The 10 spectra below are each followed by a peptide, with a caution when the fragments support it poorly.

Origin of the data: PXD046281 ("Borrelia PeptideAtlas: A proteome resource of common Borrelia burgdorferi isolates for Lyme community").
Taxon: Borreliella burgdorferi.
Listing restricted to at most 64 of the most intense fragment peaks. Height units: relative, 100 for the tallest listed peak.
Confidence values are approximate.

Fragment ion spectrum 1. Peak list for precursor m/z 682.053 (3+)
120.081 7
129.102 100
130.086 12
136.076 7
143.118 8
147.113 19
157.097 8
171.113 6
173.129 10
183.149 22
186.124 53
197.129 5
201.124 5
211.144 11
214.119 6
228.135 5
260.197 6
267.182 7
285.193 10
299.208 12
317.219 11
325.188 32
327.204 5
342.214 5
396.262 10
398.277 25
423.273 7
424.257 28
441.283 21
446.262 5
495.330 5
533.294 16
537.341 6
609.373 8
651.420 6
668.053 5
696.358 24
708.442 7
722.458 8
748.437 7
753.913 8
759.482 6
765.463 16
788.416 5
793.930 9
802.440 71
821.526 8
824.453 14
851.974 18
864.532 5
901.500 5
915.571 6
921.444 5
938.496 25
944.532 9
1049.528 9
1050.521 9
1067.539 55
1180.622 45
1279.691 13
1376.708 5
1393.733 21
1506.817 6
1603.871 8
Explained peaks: y1-H2O 129.102 | y14^2+ 802.440 | y9 1067.539 | internal-GK 186.124 | y10 1180.622 | internal-PIN 325.188 | internal-VPIN 424.257 | y8 938.496 | y6 696.358 | internal-PI-CO 183.149 | y12 1393.733 | y1 147.113 | y15^2+ 851.974 | y5 533.294 | y7 824.453 | y11 1279.691 | y3-H2O 299.208 | y1-NH3 130.086 | y3 317.219 | internal-PI 211.144 | internal-GKV 285.193 | y9-NH3 1050.521 | y17^2+ 944.532 | y9-H2O 1049.528 | y14-NH3^2+ 793.930 | y14 1603.871 | y13^2+ 753.913 | imm Y 136.076 | b3^2+ 171.113 | internal-NV 214.119 | y2 260.197 | y13 1506.817 | b5 537.341 | internal-INV 327.204 | y4 446.262 | internal-VP 197.129 | internal-IN 228.135 | y12-NH3 1376.708
Suggested sequence: [Acetyl]-IGKVPINVIENKYSEGLK isolated at M+1
Probability: 0.99

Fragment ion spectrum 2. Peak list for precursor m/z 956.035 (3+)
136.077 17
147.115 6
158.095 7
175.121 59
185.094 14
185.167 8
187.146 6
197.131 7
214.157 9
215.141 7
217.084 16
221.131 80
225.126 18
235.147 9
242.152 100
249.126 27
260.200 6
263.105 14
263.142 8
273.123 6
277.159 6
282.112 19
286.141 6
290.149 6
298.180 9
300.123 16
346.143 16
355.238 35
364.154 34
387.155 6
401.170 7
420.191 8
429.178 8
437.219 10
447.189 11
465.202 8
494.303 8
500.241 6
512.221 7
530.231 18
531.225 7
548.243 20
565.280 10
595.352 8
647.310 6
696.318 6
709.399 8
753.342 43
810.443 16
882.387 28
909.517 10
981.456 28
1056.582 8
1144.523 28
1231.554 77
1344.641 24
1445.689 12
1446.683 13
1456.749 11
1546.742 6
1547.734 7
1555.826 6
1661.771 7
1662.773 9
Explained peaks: y10 1231.554 | y1 175.121 | y6 753.342 | internal-FDT 364.154 | y8 981.456 | y7 882.387 | y9 1144.523 | y11 1344.641 | b2-H3PO4 225.126 | imm Y 136.077 | internal-FDT-H2O 346.143 | y12 iso1 1446.683 | y12 1445.689 | y4 565.280 | y3 437.219 | y14 iso1 1662.773 | y3-NH3 420.191 | internal-FDTT 465.202 | y14 1661.771 | y1-NH3 158.095 | y13 iso1 1547.734 | internal-VEG 286.141 | y2 290.149 | y5 696.318 | y13 1546.742 | y2-NH3 273.123
Suggested sequence: [Acetyl]-T[Phospho]VEES[Phospho]KT[Phospho]FDTTISYVEGMQFDR isolated at M+1
Probability: 0.85

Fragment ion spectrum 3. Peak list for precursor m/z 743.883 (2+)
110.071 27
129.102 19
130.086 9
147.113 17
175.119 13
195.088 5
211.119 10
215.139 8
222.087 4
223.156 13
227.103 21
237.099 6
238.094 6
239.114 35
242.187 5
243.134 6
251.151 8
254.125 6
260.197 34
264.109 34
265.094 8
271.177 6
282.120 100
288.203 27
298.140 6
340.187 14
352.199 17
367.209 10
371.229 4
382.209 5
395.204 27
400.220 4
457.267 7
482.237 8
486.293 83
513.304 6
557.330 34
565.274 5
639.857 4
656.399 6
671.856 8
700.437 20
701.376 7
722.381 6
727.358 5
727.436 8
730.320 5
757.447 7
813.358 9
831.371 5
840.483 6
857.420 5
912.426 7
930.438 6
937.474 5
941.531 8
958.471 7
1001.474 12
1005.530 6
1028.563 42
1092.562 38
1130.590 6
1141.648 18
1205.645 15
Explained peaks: y4 486.293 | y10-CH4SO 1028.563 | y10 1092.562 | y5 557.330 | y2 260.197 | imm H 110.071 | y1-H2O 129.102 | y11-CH4SO 1141.648 | y1 147.113 | y11 1205.645 | internal-PEL 340.187 | y1-NH3 130.086 | y9-CH4SO 941.531 | y12^2+ 671.856 | y7 757.447 | y9 1005.530 | y8-CH4SO 840.483 | y6 656.399 | internal-APE 298.140 | y2-H2O 242.187 | y12-CH4SO^2+ 639.857 | y3-H2O 371.229
Suggested sequence: [Acetyl]-THISTM[Oxidation]TVAPELK isolated at M+1
Probability: 0.90

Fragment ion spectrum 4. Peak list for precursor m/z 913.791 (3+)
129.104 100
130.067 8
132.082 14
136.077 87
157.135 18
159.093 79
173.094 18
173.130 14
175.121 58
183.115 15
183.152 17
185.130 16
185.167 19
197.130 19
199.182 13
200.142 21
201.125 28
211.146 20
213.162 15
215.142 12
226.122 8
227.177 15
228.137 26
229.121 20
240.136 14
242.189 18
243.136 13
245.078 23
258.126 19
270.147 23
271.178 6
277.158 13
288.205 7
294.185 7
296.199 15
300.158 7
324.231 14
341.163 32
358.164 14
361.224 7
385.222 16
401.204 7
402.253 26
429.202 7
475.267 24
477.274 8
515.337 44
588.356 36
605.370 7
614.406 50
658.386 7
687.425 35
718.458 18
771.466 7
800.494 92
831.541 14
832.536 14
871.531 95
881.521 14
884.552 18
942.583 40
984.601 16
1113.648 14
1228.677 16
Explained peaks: none made
Suggested sequence: unassigned

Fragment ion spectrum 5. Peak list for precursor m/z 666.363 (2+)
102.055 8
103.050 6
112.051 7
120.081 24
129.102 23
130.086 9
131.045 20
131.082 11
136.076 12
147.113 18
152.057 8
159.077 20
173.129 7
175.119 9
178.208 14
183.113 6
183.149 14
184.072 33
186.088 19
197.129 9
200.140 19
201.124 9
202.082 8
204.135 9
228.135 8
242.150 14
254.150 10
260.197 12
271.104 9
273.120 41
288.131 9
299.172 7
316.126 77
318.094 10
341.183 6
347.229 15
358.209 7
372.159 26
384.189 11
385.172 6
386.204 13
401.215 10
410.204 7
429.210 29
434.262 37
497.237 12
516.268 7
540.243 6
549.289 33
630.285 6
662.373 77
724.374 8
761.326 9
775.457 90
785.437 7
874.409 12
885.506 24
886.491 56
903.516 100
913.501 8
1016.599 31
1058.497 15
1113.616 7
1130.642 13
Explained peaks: y8 903.516 | y7 775.457 | y6 662.373 | y8-NH3 886.491 | y4 434.262 | y5 549.289 | y9 1016.599 | y8-H2O 885.506 | y1-H2O 129.102 | y1 147.113 | y3 347.229 | internal-IQ 242.150 | y2 260.197 | y1-NH3 130.086 | internal-SL 201.124 | a1 102.055 | internal-SL-CO 173.129 | y10-H2O 1113.616 | internal-SL-H2O 183.113
Suggested sequence: [Acetyl]-SAN[Deamidated]IQILDSSLK
Probability: 0.50
Also possible: [Acetyl]-SANIQILDSSLK isolated at M+1 (prob. 0.40)
Deamidation and a 13C precursor both add about 1 Da.

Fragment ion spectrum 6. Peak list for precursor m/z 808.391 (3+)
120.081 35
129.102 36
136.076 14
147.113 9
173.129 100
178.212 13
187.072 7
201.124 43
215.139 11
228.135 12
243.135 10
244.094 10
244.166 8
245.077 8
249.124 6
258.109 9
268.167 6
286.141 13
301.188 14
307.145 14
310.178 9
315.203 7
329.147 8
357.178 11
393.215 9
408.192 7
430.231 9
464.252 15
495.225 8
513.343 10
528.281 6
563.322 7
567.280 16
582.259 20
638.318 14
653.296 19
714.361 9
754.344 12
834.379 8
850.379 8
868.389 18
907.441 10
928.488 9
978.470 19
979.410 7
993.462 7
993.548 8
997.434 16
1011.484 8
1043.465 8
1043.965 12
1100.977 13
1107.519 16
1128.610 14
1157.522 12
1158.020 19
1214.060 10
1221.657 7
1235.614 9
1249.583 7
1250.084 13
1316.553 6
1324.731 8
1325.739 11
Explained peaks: y1-H2O 129.102 | imm F 120.081 | y5 582.259 | y6 653.296 | y8 868.389 | b5 567.280 | y9 997.434 | y2 307.145 | b6 638.318 | internal-GID 286.141 | y7 754.344 | internal-GGI 228.135 | internal-VQE 357.178 | y1 147.113 | b3 310.178 | y8-H2O 850.379 | y4 495.225 | internal-QEA 329.147 | b10 993.548 | y9-H2O 979.410 | b12 1221.657 | y3 408.192 | y12 1316.553
Suggested sequence: [Gln->pyro-Glu]-QVVQEALKGGIDGFENTASSTC[Carbamidomethyl]K isolated at M+1
Probability: 0.99

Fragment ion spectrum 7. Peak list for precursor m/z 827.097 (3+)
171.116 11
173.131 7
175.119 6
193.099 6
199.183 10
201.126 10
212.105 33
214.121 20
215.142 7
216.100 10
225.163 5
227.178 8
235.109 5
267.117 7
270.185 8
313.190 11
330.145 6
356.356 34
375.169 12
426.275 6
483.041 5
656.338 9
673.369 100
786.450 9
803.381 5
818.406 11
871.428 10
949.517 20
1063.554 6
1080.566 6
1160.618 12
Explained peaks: none made
Suggested sequence: no reliable match

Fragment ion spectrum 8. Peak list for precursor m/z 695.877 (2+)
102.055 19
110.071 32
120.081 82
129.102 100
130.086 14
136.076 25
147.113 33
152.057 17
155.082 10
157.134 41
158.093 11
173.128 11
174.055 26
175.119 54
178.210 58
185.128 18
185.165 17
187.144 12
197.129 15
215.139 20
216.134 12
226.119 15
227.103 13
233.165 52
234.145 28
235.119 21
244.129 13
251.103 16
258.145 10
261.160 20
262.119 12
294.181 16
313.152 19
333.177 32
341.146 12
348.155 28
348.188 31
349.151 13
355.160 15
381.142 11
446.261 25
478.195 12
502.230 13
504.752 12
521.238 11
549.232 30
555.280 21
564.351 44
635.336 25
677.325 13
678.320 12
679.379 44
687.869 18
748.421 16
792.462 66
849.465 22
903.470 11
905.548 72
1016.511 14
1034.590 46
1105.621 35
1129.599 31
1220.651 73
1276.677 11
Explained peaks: y10 1220.651 | y7 905.548 | y6 792.462 | y1 175.119 | y8 1034.590 | y4 564.351 | y5 679.379 | y9 1105.621 | b6-NH3^2+ 348.188 | imm Y 136.076 | imm E 102.055 | y1-NH3 158.093 | a2 258.145
Suggested sequence: [Acetyl]-KDAELIDYLIR
Probability: 0.90

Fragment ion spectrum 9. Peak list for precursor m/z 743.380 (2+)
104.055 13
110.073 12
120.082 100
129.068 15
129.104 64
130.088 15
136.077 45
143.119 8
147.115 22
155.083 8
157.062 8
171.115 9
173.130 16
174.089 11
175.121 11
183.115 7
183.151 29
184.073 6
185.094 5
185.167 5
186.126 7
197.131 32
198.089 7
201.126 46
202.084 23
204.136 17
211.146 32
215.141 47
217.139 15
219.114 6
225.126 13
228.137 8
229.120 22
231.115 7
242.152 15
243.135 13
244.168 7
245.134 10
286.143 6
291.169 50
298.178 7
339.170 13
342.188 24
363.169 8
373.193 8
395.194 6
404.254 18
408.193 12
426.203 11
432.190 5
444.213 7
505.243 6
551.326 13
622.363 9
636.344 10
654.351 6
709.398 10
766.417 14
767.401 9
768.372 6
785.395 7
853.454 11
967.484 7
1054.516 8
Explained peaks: imm F 120.082 | y1-H2O 129.104 | y3 291.169 | y1 147.115 | y4 404.254 | y2 204.136 | y1-NH3 130.088 | y8 766.417 | y5 551.326 | y9 853.454 | y7 709.398 | y6 622.363 | internal-QFS 363.169 | y2-H2O 186.126
Suggested sequence: [Acetyl]-IQFSNSGSAFISGK isolated at M+1
Probability: 0.90
Also possible: [Acetyl]-IQ[Deamidated]FSNSGSAFISGK (prob. 0.05)
Deamidation and a 13C precursor both add about 1 Da.

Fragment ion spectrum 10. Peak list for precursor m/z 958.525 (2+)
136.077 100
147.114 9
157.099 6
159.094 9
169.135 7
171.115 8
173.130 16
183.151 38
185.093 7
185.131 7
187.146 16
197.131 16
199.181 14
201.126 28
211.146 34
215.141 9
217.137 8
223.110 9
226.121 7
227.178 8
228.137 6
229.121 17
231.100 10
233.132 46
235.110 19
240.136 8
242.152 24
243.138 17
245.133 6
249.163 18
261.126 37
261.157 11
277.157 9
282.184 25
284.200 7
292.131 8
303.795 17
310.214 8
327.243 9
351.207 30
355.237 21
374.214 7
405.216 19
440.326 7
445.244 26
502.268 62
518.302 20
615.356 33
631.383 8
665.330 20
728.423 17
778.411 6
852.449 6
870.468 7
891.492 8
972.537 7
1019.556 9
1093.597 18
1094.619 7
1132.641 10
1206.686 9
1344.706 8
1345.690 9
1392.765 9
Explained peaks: none made
Suggested sequence: unidentified